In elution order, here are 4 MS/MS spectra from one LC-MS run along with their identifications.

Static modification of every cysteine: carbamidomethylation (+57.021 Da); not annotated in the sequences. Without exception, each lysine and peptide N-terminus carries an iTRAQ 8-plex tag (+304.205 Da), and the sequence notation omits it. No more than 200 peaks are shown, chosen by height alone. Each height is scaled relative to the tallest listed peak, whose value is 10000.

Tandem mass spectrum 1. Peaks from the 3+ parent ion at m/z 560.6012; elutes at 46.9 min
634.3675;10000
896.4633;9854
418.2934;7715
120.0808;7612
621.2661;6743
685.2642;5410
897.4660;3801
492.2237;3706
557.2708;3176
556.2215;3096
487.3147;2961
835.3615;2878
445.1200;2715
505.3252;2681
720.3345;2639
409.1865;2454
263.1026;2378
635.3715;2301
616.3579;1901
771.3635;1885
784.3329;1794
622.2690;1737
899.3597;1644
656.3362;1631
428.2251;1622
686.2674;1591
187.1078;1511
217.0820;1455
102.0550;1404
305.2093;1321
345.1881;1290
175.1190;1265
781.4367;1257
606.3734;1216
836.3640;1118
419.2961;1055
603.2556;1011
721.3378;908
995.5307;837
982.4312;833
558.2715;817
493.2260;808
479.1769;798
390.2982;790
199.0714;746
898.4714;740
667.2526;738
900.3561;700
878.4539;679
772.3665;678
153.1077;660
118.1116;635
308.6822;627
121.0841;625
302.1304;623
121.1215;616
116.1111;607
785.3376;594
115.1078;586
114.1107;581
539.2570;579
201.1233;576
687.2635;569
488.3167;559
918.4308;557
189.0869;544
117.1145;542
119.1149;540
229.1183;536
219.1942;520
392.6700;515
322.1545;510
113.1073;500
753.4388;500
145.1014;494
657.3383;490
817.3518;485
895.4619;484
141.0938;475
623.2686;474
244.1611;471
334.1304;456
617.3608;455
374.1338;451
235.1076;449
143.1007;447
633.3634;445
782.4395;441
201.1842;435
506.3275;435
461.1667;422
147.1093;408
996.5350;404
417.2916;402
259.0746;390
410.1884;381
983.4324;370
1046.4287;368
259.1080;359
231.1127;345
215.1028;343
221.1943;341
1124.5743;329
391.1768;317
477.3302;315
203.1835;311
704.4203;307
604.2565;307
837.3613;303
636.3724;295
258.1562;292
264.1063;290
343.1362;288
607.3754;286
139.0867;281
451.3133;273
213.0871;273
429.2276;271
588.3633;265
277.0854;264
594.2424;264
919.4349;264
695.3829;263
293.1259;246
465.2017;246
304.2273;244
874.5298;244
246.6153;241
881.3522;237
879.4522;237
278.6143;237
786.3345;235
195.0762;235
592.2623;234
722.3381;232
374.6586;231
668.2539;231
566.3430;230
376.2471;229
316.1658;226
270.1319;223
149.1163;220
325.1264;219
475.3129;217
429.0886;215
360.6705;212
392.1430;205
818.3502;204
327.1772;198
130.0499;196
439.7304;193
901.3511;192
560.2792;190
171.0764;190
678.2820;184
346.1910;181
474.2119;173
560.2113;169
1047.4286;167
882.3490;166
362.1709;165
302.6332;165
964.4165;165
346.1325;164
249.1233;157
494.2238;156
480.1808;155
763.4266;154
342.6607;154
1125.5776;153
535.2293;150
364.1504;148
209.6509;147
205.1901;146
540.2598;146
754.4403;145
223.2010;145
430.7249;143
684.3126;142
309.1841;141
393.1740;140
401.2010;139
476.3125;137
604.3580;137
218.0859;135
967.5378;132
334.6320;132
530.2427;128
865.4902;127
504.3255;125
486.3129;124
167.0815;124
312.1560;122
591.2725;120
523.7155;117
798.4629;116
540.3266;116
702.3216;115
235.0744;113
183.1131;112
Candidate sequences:
  LSEFDVEM(ox)SM(ox)R | 0.99
Mass error: -1.9 ppm
Protein: Thimet oligopeptidase (Thop1, P24155)
Peak identities: 175.12 y1, 322.15 y2, 409.19 y3, 556.22 y4, 278.61 y4++, 685.26 y5, 343.14 y5++, 784.33 y6, 392.67 y6++, 899.36 y7, 1046.43 y8, 523.72 y8++, 418.29 b1, 505.33 b2, 634.37 b3, 781.44 b4, 896.46 b5, 995.53 b6, 1124.57 b7, 258.16 y2-CH4SO, 345.19 y3-CH4SO, 391.18 y3-H2O, 492.22 y4-CH4SO, 246.62 y4-CH4SO++, 621.27 y5-CH4SO, 667.25 y5-H2O, 334.13 y5-H2O++, 720.33 y6-CH4SO, 360.67 y6-CH4SO++, 835.36 y7-CH4SO, 881.35 y7-H2O, 982.43 y8-CH4SO, 487.31 b2-H2O, 616.36 b3-H2O, 763.43 b4-H2O, 878.45 b5-H2O, 390.30 a1, 477.33 a2, 606.37 a3, 753.44 a4, 967.54 a6, 187.11 int(DV-CO), 189.09 int(SE-CO), 199.07 int(SE-H2O), 201.12 int(VE-CO), 215.10 int(DV), 217.08 int(SE), 229.12 int(VE), 235.07 int(M(ox)S), 235.11 int(FD-CO), 259.07 int(EM(ox)-H2O), 263.10 int(FD), 277.09 int(EM(ox)), 362.17 int(FDV), 364.15 int(SEF), 374.13 int(EFD-H2O), 392.14 int(EFD), 479.18 int(SEFD), 102.06 Imm-E, 305.21 tag ion, 113.11 reporter ion, 114.11 reporter ion, 115.11 reporter ion, 116.11 reporter ion, 117.11 reporter ion, 118.11 reporter ion, 119.11 reporter ion, 121.12 reporter ion, 218.09 int(SE) isotope, 264.11 int(FD) isotope, 334.63 y5-H2O++ isotope, 346.19 y3-CH4SO isotope, 393.17 y6++ isotope, 410.19 y3 isotope, 419.30 b1 isotope, 480.18 int(SEFD) isotope, 488.32 b2-H2O isotope, 493.23 y4-CH4SO isotope, 494.22 y4-CH4SO 2nd isotope, 506.33 b2 isotope, 607.38 a3 isotope, 617.36 b3-H2O isotope, 622.27 y5-CH4SO isotope, 623.27 y5-CH4SO 2nd isotope, 635.37 b3 isotope, 636.37 b3 2nd isotope, 668.25 y5-H2O isotope, 686.27 y5 isotope, 687.26 y5 2nd isotope, 721.34 y6-CH4SO isotope, 722.34 y6-CH4SO 2nd isotope, 754.44 a4 isotope, 782.44 b4 isotope, 785.34 y6 isotope, 786.33 y6 2nd isotope, 836.36 y7-CH4SO isotope, 837.36 y7-CH4SO 2nd isotope, 879.45 b5-H2O isotope, 882.35 y7-H2O isotope, 897.47 b5 isotope, 898.47 b5 2nd isotope, 900.36 y7 isotope, 901.35 y7 2nd isotope, 983.43 y8-CH4SO isotope, 996.54 b6 isotope, 1047.43 y8 isotope, 1125.58 b7 isotope

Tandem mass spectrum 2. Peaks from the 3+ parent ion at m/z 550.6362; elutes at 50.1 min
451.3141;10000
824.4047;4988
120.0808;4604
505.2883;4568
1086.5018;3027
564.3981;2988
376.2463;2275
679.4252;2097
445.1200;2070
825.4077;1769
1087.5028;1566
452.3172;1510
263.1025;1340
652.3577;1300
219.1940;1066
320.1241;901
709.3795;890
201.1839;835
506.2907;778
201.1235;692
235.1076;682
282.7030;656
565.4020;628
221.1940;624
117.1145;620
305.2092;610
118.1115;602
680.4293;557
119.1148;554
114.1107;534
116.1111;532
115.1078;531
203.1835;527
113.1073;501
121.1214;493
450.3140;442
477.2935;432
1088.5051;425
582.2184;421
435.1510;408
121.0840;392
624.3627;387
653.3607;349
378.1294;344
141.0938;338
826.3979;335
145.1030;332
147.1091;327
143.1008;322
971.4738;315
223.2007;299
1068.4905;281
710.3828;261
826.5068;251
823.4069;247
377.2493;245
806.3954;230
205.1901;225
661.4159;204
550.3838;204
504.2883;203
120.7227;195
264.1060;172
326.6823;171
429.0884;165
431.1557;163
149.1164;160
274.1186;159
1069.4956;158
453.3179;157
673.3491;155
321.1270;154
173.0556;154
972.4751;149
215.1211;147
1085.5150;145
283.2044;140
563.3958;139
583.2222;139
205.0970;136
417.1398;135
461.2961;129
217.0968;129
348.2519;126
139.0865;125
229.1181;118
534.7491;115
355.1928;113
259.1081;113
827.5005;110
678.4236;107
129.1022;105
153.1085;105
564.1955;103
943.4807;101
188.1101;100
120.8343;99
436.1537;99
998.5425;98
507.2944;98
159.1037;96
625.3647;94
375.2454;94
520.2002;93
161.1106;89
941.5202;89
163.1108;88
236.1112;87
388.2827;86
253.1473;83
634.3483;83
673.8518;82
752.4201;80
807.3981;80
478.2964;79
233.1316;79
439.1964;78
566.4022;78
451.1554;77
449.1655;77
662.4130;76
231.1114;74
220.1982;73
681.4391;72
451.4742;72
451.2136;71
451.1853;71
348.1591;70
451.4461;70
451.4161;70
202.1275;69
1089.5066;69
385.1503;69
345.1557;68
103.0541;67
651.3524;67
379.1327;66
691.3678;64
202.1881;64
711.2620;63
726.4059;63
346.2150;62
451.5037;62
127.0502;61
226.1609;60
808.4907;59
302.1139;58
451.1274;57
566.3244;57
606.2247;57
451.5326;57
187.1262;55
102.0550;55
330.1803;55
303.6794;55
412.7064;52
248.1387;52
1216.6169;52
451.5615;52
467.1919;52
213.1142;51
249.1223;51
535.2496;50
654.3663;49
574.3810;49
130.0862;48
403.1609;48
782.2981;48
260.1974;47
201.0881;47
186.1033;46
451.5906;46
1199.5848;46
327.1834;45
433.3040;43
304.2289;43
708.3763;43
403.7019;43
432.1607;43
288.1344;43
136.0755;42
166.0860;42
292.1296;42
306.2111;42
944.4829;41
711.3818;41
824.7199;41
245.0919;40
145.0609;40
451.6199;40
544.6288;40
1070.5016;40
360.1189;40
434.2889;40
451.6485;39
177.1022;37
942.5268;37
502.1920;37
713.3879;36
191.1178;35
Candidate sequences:
  AEFGDFDIK | 0.99
Mass error: -3.3 ppm
Protein: PHD finger protein 6 (Phf6, A6KUK6)
Peak identities: 451.31 y1, 226.16 y1++, 564.40 y2, 282.70 y2++, 679.43 y3, 941.52 y5, 998.54 y6, 376.25 b1, 505.29 b2, 652.36 b3, 709.38 b4, 824.40 b5, 971.47 b6, 1086.50 b7, 1199.58 b8, 433.30 y1-H2O, 434.29 y1-NH3, 661.42 y3-H2O, 808.49 y4-H2O, 634.35 b3-H2O, 691.37 b4-H2O, 806.40 b5-H2O, 1068.49 b7-H2O, 348.25 a1, 477.29 a2, 624.36 a3, 943.48 a6, 544.63 p-H2O+++, 145.06 int(GD-CO), 173.06 int(GD), 177.10 int(FG-CO), 201.12 int(DI-CO), 205.10 int(FG), 229.12 int(DI), 235.11 int(DF-CO), 263.10 int(DF), 320.12 int(FGD), 378.13 int(DFD), 435.15 int(GDFD), 449.17 int(EFGD), 467.19 int(FGDF), 102.06 Imm-E, 305.21 tag ion, 113.11 reporter ion, 114.11 reporter ion, 115.11 reporter ion, 116.11 reporter ion, 117.11 reporter ion, 118.11 reporter ion, 119.11 reporter ion, 121.12 reporter ion, 202.13 int(DI-CO) isotope, 236.11 int(DF-CO) isotope, 264.11 int(DF) isotope, 283.20 y2++ isotope, 306.21 tag ion isotope, 321.13 int(FGD) isotope, 377.25 b1 isotope, 379.13 int(DFD) isotope, 436.15 int(GDFD) isotope, 478.30 a2 isotope, 506.29 b2 isotope, 507.29 b2 2nd isotope, 565.40 y2 isotope, 566.40 y2 2nd isotope, 625.36 a3 isotope, 653.36 b3 isotope, 654.37 b3 2nd isotope, 662.41 y3-H2O isotope, 680.43 y3 isotope, 681.44 y3 2nd isotope, 710.38 b4 isotope, 711.38 b4 2nd isotope, 807.40 b5-H2O isotope, 825.41 b5 isotope, 826.40 b5 2nd isotope, 942.53 y5 isotope, 944.48 a6 isotope, 972.48 b6 isotope, 1069.50 b7-H2O isotope, 1070.50 b7-H2O 2nd isotope, 1087.50 b7 isotope, 1088.51 b7 2nd isotope, 1089.51 b7 3rd isotope

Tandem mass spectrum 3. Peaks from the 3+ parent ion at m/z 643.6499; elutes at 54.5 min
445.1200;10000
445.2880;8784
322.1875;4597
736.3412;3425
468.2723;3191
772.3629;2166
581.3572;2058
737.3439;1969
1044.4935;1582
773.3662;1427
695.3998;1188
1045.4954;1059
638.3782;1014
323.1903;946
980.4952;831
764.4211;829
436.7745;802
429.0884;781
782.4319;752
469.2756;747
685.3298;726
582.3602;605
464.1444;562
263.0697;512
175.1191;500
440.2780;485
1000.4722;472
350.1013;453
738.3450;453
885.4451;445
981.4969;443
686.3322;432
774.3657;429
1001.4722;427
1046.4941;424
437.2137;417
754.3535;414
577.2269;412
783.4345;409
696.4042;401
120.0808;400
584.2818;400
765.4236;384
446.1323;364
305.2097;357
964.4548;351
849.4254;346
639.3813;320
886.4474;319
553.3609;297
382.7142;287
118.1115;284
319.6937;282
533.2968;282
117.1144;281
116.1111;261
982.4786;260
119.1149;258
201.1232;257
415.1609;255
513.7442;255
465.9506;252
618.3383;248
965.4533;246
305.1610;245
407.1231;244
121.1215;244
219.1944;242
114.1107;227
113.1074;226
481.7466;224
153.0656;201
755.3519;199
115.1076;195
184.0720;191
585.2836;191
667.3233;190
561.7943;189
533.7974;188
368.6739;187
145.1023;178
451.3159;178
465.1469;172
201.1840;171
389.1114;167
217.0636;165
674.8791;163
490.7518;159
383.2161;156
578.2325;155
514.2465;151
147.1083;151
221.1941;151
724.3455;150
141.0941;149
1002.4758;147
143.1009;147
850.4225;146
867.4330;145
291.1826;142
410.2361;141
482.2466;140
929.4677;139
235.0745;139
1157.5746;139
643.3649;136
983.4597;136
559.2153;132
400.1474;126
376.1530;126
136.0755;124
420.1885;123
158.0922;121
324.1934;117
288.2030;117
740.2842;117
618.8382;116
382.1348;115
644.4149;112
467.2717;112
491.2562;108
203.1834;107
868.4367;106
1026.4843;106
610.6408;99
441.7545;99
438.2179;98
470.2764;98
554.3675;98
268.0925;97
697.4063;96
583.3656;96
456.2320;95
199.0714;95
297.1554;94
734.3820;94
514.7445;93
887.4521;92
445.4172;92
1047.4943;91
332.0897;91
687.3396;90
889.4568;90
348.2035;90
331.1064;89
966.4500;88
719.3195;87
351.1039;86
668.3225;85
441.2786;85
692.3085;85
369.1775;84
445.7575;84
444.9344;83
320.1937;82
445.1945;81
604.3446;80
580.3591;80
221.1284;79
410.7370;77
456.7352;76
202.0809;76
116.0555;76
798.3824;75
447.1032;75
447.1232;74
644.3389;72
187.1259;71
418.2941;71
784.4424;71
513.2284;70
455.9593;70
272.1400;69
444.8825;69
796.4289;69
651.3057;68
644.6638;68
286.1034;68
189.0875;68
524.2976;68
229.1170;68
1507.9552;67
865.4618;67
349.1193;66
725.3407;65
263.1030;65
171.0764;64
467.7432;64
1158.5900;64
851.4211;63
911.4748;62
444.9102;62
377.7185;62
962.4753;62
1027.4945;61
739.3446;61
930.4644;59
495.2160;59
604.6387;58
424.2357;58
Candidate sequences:
  YLGGSM(ox)DLSTFDFR | 0.99
Mass error: -0.7 ppm
Peak identities: 175.12 y1, 322.19 y2, 437.21 y3, 584.28 y4, 685.33 y5, 772.36 y6, 885.45 y7, 1000.47 y8, 468.27 b1, 581.36 b2, 638.38 b3, 695.40 b4, 782.43 b5, 929.47 b6, 1044.49 b7, 1157.57 b8, 158.09 y1-NH3, 305.16 y2-NH3, 420.19 y3-NH3, 667.32 y5-H2O, 754.35 y6-H2O, 867.43 y7-H2O, 764.42 b5-H2O, 865.46 b6-CH4SO, 980.50 b7-CH4SO, 1026.48 b7-H2O, 440.28 a1, 553.36 a2, 171.08 int(ST-H2O), 184.07 int(GGS-H2O), 189.09 int(ST), 201.12 int(LS), 202.08 int(GGS), 217.06 int(SM(ox)-H2O), 229.12 int(DL), 235.07 int(SM(ox)), 263.07 int(M(ox)D), 263.10 int(FD), 332.09 int(SM(ox)D-H2O), 349.12 int(GGSM(ox)), 350.10 int(SM(ox)D), 376.15 int(M(ox)DL), 407.12 int(GSM(ox)D), 136.08 Imm-Y, 305.21 tag ion, 113.11 reporter ion, 114.11 reporter ion, 115.11 reporter ion, 116.11 reporter ion, 117.11 reporter ion, 118.11 reporter ion, 119.11 reporter ion, 121.12 reporter ion, 323.19 y2 isotope, 324.19 y2 2nd isotope, 351.10 int(SM(ox)D) isotope, 438.22 y3 isotope, 441.28 a1 isotope, 469.28 b1 isotope, 470.28 b1 2nd isotope, 554.37 a2 isotope, 582.36 b2 isotope, 583.37 b2 2nd isotope, 585.28 y4 isotope, 639.38 b3 isotope, 668.32 y5-H2O isotope, 686.33 y5 isotope, 687.34 y5 2nd isotope, 696.40 b4 isotope, 697.41 b4 2nd isotope, 755.35 y6-H2O isotope, 765.42 b5-H2O isotope, 773.37 y6 isotope, 774.37 y6 2nd isotope, 783.43 b5 isotope, 784.44 b5 2nd isotope, 868.44 y7-H2O isotope, 886.45 y7 isotope, 887.45 y7 2nd isotope, 930.46 b6 isotope, 981.50 b7-CH4SO isotope, 1001.47 y8 isotope, 1002.48 y8 2nd isotope, 1027.49 b7-H2O isotope, 1045.50 b7 isotope, 1046.49 b7 2nd isotope, 1047.49 b7 3rd isotope, 1158.59 b8 isotope

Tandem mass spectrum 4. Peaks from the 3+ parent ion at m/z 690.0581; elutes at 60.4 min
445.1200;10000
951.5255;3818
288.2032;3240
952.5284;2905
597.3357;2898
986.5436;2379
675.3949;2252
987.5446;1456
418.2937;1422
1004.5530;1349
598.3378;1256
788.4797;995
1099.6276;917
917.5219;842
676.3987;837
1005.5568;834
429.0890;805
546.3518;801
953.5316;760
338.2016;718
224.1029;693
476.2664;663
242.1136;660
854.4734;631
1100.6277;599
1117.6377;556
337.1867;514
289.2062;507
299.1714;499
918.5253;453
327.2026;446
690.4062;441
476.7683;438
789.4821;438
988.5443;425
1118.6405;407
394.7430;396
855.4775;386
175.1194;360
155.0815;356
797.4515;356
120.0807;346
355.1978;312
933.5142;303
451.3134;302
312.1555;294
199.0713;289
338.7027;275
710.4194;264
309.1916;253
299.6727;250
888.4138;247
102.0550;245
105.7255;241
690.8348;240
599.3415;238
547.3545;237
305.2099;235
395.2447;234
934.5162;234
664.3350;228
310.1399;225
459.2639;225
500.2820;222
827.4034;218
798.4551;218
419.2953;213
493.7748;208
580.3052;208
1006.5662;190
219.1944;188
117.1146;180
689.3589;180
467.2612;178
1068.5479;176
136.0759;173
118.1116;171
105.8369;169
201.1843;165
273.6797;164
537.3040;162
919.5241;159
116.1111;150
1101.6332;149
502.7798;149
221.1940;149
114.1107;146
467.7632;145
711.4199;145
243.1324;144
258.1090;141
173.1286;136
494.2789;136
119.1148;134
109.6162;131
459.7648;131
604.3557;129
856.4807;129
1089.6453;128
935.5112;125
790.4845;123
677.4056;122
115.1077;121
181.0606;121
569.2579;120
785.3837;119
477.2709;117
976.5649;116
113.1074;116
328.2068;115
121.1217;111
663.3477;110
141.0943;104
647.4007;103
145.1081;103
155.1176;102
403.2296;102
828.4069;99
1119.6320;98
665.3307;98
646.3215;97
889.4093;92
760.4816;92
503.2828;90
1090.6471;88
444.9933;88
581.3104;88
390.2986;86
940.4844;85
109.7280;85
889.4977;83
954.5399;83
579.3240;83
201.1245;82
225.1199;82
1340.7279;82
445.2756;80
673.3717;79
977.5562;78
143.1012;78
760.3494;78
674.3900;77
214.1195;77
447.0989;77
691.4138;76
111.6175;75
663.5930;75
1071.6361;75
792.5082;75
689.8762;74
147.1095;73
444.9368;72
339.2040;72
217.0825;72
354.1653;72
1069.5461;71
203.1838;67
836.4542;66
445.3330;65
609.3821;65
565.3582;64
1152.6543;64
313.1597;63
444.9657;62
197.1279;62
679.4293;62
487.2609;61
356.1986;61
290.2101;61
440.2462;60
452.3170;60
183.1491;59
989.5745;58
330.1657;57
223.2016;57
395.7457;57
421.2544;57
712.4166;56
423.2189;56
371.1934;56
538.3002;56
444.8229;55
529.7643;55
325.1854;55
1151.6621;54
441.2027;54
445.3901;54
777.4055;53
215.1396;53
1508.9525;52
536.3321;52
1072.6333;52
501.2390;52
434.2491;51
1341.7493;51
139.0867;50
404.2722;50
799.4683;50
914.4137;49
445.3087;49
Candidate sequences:
  IQELESLPGSLPPDLR | 0.99
Mass error: +0.3 ppm
Peak identities: 175.12 y1, 288.20 y2, 403.23 y3, 500.28 y4, 597.34 y5, 299.17 y5++, 710.42 y6, 797.45 y7, 854.47 y8, 951.53 y9, 476.27 y9++, 418.29 b1, 546.35 b2, 675.39 b3, 788.48 b4, 917.52 b5, 1004.55 b6, 1117.64 b7, 579.32 y5-H2O, 580.31 y5-NH3, 836.45 y8-H2O, 933.51 y9-H2O, 467.26 y9-H2O++, 986.54 b6-H2O, 1099.63 b7-H2O, 1340.73 b10-H2O, 390.30 a1, 647.40 a3, 760.48 a4, 976.56 a6, 1089.65 a7, 155.08 int(PG), 173.13 int(SL-CO), 199.07 int(ES-H2O), 201.12 int(SL), 215.14 int(EL-CO), 217.08 int(ES), 224.10 int(PGS-H2O), 225.12 int(EL-H2O), 242.11 int(PGS), 243.13 int(EL), 258.11 int(QE), 310.14 int(PPD), 312.16 int(LES-H2O), 330.17 int(LES), 355.20 int(SLPG), 371.19 int(QEL), 423.22 int(LPPD), 102.06 Imm-E, 305.21 tag ion, 113.11 reporter ion, 114.11 reporter ion, 115.11 reporter ion, 116.11 reporter ion, 117.11 reporter ion, 118.11 reporter ion, 119.11 reporter ion, 121.12 reporter ion, 289.21 y2 isotope, 290.21 y2 2nd isotope, 299.67 y5++ isotope, 313.16 int(LES-H2O) isotope, 356.20 int(SLPG) isotope, 419.30 b1 isotope, 467.76 y9-H2O++ isotope, 476.77 y9++ isotope, 477.27 y9++ 2nd isotope, 547.35 b2 isotope, 581.31 y5-NH3 isotope, 598.34 y5 isotope, 599.34 y5 2nd isotope, 676.40 b3 isotope, 677.41 b3 2nd isotope, 711.42 y6 isotope, 712.42 y6 2nd isotope, 789.48 b4 isotope, 790.48 b4 2nd isotope, 798.46 y7 isotope, 799.47 y7 2nd isotope, 855.48 y8 isotope, 856.48 y8 2nd isotope, 918.53 b5 isotope, 919.52 b5 2nd isotope, 934.52 y9-H2O isotope, 935.51 y9-H2O 2nd isotope, 952.53 y9 isotope, 953.53 y9 2nd isotope, 954.54 y9 3rd isotope, 977.56 a6 isotope, 987.54 b6-H2O isotope, 988.54 b6-H2O 2nd isotope, 1005.56 b6 isotope, 1006.57 b6 2nd isotope, 1090.65 a7 isotope, 1100.63 b7-H2O isotope, 1101.63 b7-H2O 2nd isotope, 1118.64 b7 isotope, 1119.63 b7 2nd isotope, 1341.75 b10-H2O isotope

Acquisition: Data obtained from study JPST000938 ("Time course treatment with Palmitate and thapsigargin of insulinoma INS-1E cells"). Biological source: Rattus rattus. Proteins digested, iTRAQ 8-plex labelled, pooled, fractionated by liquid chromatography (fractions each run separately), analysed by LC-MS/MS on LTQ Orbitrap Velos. Sample conditions: material: INS-1E insulinoma cells; strain: INS-1E. Digestion was done with trypsin. Instrument and fragmentation method: LTQ Orbitrap Velos, HCD.